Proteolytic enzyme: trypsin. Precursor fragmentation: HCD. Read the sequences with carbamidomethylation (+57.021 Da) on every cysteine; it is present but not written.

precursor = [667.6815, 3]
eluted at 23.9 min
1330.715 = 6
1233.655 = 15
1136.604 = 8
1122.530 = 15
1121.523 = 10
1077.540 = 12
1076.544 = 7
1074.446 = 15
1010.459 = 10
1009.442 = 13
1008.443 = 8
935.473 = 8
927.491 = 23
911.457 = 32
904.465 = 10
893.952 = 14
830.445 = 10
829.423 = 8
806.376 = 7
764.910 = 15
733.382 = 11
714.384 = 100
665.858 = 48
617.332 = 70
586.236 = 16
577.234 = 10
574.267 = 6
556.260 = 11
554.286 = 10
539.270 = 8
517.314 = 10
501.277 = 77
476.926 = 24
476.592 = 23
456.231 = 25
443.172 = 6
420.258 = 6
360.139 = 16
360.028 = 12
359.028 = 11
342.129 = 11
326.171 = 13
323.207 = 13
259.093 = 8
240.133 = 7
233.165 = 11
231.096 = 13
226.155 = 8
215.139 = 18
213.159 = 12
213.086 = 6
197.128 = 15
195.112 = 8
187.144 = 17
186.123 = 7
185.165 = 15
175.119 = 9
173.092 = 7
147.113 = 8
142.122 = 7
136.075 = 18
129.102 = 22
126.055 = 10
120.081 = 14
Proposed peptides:
1. LTEETPPPPKPPTDPTQR (99%)
Mods: none | Chemical formula: C88H141N23O30 | Precursor error: +0.6 ppm | Matched intensity: 60% | Bonds covered: 10 of 17 | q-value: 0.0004 | Precursor neutral mass: 2000.023 Da
Peaks accounted for:
y1	175.119
a2	187.144
internal PP	195.112
b2-H2O	197.128
internal DP	213.086
b2	215.139
internal PK	226.155
internal TE	231.096
internal EE	259.093
internal PPK	323.207
b3-H2O	326.171
internal TEE-H2O	342.129
internal TEE	360.139
internal PPPK	420.258
y8++	456.231
y4	501.277
internal PPPPK	517.314
b5-H2O	556.260
b5	574.267
y11++	617.332
y12++	665.858
y13++	714.384
y14++	764.910
y15++	829.423
y16++	893.952
y8	911.457
y17-H2O++	935.473
y10	1136.604
y11	1233.655
y12	1330.715